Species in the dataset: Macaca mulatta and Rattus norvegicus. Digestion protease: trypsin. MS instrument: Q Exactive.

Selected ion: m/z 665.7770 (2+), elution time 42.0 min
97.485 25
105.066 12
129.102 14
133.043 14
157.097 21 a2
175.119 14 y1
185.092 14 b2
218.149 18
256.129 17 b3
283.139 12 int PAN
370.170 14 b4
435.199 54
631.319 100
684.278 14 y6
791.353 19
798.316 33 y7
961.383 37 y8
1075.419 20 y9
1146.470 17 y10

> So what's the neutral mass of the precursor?
M = (m/z − 1.00728) × 2 = 1329.539 Da.

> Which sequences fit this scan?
{"SPANYNTCTTCR": "99%"}

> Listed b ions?
b2, b3 and b4.

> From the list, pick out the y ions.
y1, y6, y7, y8, y9 and y10.

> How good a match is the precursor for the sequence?
The theoretical value, m/z 665.7794, yields a relative error of -3.5 ppm.